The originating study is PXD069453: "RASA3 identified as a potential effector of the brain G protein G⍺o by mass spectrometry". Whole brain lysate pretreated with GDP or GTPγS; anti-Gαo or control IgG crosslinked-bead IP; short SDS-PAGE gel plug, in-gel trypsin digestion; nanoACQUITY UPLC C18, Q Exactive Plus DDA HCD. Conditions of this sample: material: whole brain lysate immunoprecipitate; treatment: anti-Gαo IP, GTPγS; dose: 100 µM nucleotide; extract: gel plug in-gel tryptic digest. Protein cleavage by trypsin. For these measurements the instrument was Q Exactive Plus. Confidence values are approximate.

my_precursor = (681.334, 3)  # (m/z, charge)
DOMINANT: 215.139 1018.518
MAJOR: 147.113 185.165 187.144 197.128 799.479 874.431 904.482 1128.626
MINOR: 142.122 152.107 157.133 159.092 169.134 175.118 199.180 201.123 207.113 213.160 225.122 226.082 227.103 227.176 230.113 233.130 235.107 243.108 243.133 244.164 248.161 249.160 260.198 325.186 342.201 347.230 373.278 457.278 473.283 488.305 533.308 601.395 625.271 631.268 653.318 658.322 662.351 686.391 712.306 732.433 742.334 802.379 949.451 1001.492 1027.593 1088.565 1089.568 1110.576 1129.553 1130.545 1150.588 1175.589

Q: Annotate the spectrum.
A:
| m/z | ion |
|---|---|
| 147.113 | y1 +K |
| 248.161 | y2 +T |
| 347.230 | y3 +V |
| 533.308 | y4 +W |
| 662.351 | y5 +E |
| 904.482 | y7 +EL |
| 1088.565 | y9 +PS |
| 1175.589 | y10 +S |
| 243.133 | b2 +EL |
| 653.318 | y11-17^2 |
| 225.122 | b2-18 |
| 215.139 | a2 |
| 625.271 | int. PDQHF |
| 712.306 | int. PDQHFS |
| 159.092 | imm(W) |
| 1089.568 | y9 iso1 |

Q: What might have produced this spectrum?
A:
* ELPDQHFSPSELEWVTK | secure

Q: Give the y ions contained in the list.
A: y1, y2, y3, y4, y5, y7, y9 and y10.